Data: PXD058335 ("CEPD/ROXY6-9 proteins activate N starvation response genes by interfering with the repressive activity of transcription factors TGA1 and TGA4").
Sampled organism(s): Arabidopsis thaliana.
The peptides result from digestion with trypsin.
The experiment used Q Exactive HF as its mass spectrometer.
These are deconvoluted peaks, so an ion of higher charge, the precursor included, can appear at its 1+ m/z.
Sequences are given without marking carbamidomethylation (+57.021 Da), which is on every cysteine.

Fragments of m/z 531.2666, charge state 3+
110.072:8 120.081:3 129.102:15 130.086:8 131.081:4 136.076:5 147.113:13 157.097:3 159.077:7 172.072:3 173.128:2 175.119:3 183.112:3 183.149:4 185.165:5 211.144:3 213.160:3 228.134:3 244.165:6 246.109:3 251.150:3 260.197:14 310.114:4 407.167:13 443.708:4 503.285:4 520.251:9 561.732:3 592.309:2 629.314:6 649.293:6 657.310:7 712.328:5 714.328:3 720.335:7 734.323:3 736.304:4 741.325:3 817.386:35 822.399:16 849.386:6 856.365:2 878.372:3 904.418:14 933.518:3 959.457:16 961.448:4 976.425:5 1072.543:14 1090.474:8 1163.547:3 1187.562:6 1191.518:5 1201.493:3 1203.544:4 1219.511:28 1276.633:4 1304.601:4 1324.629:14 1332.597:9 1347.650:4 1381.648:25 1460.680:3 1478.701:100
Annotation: {"147.113": "y1", "260.197": "y2", "503.285": "y4", "822.399": "y7", "959.457": "y8", "1072.543": "y9", "1187.562": "y10", "1324.629": "y11", "1381.648": "y12", "1478.701": "y13", "211.144": "b2", "520.251": "b5", "1203.544": "b11", "1332.597": "b12", "129.102": "y1-H2O", "130.086": "y1-NH3", "1460.680": "y13-H2O", "183.149": "a2", "1304.601": "a12", "251.150": "IH internal", "310.114": "GHD internal", "407.167": "PGHD internal", "657.310": "PGHDIH internal", "110.072": "immonium H", "120.081": "immonium F"}
Top hit: LPGHDIHGFDNEIK
Estimated confidence: near certain, 99%
Modified residues: none
Formula: C71H106N20O22
Theoretical neutral mass: 1590.7791 Da
Mass error: -0.7 ppm
Matched intensity: 59%
Protein match: Probable disease resistance protein At5g45490 (At5g45490, Q9FHI7)
Location: 56-69